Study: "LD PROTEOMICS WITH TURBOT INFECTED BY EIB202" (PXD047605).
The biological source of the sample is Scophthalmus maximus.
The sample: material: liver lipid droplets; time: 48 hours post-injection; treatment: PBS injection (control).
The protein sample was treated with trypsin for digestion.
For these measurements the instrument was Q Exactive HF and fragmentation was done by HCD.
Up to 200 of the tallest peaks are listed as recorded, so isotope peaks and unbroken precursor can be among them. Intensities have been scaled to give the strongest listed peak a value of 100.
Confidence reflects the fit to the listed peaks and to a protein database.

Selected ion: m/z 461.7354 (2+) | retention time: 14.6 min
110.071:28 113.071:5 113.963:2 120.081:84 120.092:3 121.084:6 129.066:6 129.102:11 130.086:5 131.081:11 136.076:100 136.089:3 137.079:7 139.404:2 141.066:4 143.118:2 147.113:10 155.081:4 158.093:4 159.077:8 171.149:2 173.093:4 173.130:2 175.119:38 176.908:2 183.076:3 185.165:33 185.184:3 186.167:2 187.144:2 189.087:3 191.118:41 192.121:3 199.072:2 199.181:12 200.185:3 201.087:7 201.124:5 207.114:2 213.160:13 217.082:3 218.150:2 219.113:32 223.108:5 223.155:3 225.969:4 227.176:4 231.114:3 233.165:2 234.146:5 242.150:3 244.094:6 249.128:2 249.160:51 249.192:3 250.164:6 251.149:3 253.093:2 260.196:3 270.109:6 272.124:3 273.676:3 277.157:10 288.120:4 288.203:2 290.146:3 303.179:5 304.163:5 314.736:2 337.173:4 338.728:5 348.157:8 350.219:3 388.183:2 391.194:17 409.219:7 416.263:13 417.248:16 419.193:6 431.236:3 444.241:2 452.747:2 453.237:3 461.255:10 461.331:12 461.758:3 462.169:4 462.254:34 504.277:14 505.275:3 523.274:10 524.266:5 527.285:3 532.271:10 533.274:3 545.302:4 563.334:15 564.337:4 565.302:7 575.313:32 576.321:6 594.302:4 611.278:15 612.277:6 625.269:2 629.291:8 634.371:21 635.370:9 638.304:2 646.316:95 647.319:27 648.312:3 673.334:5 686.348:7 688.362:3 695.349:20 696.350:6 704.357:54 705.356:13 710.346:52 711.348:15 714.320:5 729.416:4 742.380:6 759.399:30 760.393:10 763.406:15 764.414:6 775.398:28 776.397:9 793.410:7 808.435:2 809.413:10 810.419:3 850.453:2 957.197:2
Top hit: FAEAITDR (confident)
Mods: none; Molecular formula: C40H63N11O14; Monoisotopic mass: 921.4556 Da; Matched intensity: 29%; Bonds covered: 7 of 7; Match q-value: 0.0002; Neutral mass: 921.456 Da; Order taken from the database: none
Fragment ions:
ion	m/z
F immonium	120.081
F immonium 13C	121.084
y_1-NH3	158.093
y_1	175.119
a_2	191.118
a_2 13C	192.121
b_2	219.113
int(AEA)	272.124
y_2	290.146
b_3	348.157
y_3	391.194
b_4	419.193
y_4	504.277
b_5	532.271
b_5 13C	533.274
y_5	575.313
y_5 13C	576.321
y_6-H2O	686.348
y_6	704.357
y_6 13C	705.356
y_7	775.398
y_7 13C	776.397